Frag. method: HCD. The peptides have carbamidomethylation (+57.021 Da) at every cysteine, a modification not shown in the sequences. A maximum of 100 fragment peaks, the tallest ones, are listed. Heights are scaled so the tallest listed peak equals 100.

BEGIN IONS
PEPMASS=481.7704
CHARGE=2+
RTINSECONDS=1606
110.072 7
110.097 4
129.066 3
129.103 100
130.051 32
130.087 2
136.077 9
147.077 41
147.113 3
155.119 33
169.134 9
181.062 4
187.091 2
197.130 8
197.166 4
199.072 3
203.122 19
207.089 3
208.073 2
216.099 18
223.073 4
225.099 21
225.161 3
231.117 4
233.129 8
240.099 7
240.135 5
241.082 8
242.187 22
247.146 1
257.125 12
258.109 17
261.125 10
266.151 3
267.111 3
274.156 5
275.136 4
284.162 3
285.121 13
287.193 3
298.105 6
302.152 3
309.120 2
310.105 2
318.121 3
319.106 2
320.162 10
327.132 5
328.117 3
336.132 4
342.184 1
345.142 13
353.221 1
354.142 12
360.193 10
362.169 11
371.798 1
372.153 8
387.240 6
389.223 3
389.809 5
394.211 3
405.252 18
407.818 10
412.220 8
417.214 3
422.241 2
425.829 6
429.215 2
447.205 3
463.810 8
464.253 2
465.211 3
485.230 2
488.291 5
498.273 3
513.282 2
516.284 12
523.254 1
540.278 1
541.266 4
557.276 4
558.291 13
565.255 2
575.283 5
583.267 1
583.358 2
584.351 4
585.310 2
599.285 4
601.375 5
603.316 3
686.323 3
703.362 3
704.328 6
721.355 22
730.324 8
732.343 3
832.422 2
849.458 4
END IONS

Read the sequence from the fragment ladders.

The precursor ion at m/z 481.7704 carries charge 2+, so its neutral mass is 961.526 Da.

Here is the y series, read from the C-terminus and starting from water plus a proton (19.018):
y1 147.077: +128.059 = Q
y2 275.136: +128.059 = Q
y3 362.169: +87.033 = S
y5 558.291: +196.122 = maybe P + V; order not shown
y6 721.355: +163.064 = Y
y7 849.458: +128.103 = K
Going from the last y ion to the whole peptide (MH+): 113.08 = L/I

b series, N-terminal residue first, counted from a proton (1.007):
b2 242.187: +241.180 = maybe K + L/I; order not shown
b3 405.252: +163.065 = Y
b5 601.375: +196.123 = maybe P + V; order not shown
How far from the last b ion to MH+ minus water? 343.15 = residues left unassigned

So far the sequence reads LKY<gap 196.123>SQQ, with masses in place of the unread parts. Each L may be isoleucine.

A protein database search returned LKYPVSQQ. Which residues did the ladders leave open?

196.123: PV, 196.121 by calculation
Total: 961.523 Da calculated, 961.526 Da from the precursor.

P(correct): 0.99
Assigned peaks: 147.08 y1 | 130.05 y1-NH3 | 242.19 b2 | 721.36 y6 | 405.25 b3 | 258.11 y2-NH3 | 345.14 y3-NH3 | 558.29 y5 | 257.13 y2-H2O | 362.17 y3 | 360.19 int(YPV) | 136.08 imm Y | 412.22 int(PVSQ) | 387.24 b3-H2O | 704.33 y6-NH3 | 601.38 b5 | 488.29 int(KYPV) | 541.27 y5-NH3 | 849.46 y7 | 275.14 y2 | 584.35 b5-NH3 | 284.16 int(PVS) | 225.16 b2-NH3 | 129.07 y1-H2O | 266.15 int(PVS-H2O) | 389.22 int(KYP) | 832.42 y7-NH3 | 583.36 b5-H2O | 540.28 y5-H2O